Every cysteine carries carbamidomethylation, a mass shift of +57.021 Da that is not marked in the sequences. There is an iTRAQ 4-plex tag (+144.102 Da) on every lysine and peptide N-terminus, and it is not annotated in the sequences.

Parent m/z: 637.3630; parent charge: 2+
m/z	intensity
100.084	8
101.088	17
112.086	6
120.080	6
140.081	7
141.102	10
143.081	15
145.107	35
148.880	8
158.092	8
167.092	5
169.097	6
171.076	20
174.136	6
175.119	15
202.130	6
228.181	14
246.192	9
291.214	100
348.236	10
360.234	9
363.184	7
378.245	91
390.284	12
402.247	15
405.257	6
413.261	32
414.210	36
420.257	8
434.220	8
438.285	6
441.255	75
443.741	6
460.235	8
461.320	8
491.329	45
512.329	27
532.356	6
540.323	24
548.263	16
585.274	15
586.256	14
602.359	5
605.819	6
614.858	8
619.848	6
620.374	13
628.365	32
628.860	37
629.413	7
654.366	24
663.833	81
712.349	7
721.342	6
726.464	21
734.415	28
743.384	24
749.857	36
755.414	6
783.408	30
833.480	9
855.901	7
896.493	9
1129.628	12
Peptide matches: {"SMANPPAAVK": "99%"}
Modified residues: only the fixed ones
Chemical formula: C50[13C]6H96N14[15N]2O15S
Calculated monoisotopic mass: 1272.7104 Da
Protein match: Cytoplasmic dynein 1 heavy chain 1 (DYNC1H1, Q14204)
Protein's organism: Homo sapiens
Order not shown by the fragments: S1-M2
Annotation:
ion	m/z
y1+	291.21
parent-NH3++	628.86
parent-H2O++	628.37
y6+	726.46
b4+	548.26
y2+	390.28
y3+	461.32
b3+	434.22
b2+	363.18
y5+	629.41
y4+	532.36

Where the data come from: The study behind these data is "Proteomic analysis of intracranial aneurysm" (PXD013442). Sample origin: Homo sapiens. Conditions of this sample: material: brain vessel tissue; groups in itraq mix: control and three intracranial aneurysm subgroups (pooled). Proteolytic enzyme: trypsin. Mass spectrometer: LTQ Orbitrap. Fragmentation method: HCD.